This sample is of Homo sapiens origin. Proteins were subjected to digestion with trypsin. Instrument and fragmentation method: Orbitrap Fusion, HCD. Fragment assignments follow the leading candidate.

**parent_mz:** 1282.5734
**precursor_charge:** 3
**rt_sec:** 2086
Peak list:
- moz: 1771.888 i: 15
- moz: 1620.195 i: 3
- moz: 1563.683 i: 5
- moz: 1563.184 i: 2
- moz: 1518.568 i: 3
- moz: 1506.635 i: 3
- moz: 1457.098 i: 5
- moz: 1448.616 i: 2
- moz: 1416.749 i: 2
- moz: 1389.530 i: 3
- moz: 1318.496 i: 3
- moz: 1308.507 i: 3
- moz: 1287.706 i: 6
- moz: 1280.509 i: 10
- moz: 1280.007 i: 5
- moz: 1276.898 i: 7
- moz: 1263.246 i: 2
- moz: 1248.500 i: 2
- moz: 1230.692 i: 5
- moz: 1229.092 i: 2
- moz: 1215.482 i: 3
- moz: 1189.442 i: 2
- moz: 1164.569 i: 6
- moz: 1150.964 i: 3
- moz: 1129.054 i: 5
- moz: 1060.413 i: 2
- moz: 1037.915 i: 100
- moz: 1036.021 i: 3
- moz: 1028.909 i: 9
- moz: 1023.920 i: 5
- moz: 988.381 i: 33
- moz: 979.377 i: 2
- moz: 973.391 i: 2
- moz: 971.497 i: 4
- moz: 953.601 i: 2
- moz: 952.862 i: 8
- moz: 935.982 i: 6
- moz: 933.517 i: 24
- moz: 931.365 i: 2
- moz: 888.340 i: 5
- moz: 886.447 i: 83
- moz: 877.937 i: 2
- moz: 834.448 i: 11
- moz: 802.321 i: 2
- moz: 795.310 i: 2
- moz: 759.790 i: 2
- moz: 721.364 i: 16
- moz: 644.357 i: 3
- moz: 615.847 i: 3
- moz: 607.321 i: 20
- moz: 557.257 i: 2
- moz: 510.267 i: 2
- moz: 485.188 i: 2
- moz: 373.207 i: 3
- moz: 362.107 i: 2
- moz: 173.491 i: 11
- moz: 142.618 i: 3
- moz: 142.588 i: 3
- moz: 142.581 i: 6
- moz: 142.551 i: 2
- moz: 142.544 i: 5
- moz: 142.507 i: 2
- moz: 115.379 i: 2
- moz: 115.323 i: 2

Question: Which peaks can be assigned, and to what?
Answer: 373.207 -> y4 | 485.188 -> PEEE internal | 510.267 -> y5 | 607.321 -> y6 | 615.847 -> y12^2 | 644.357 -> y13^2 | 721.364 -> y7 | 759.790 -> b12^2 | 795.310 -> b13^2 | 802.321 -> b6 | 834.448 -> y8 | 877.937 -> y17-17^2 | 886.447 -> y17^2 | 888.340 -> b15^2 | 931.365 -> b7 | 933.517 -> y9 | 935.982 -> y18^2 | 952.862 -> b16^2 | 971.497 -> y19^2 | 979.377 -> b17-18^2 | 988.381 -> b17^2 | 1028.909 -> b18-18^2 | 1036.021 -> y20^2 | 1037.915 -> b18^2 | 1060.413 -> b8 | 1129.054 -> y22^2 | 1150.964 -> b20^2 | 1164.569 -> y23^2 | 1189.442 -> b9 | 1215.482 -> b21^2 | 1229.092 -> y24^2 | 1230.692 -> y12 | 1276.898 -> p-17^3 | 1280.007 -> b22^2 | 1280.509 -> b22^2 isotope | 1287.706 -> y13 | 1308.507 -> b23^2 | 1318.496 -> b10 | 1389.530 -> b11 | 1416.749 -> y14 | 1457.098 -> b26^2 | 1506.635 -> b27^2 | 1518.568 -> b12 | 1563.184 -> b28^2 | 1563.683 -> b28^2 isotope | 1620.195 -> b29^2 | 1771.888 -> y17

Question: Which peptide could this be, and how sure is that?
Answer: REEEEEEEEEAEAGEEAVPEEEGPTVVLNPHPSLG
Reliability: 0.99

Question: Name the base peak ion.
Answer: For m/z 1037.915, the assignment is b18^2: the first 18 residues (REEEEEEEEEAEAGEEAV), charge 2+.

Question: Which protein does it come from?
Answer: Chromogranin-A (CHGA, P10645), residues 227 to 261.

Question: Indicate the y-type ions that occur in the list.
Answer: y4, y5, y6, y7, y8, y9, y12, y13, y14, y17, y18, y19, y20, y22, y23 and y24.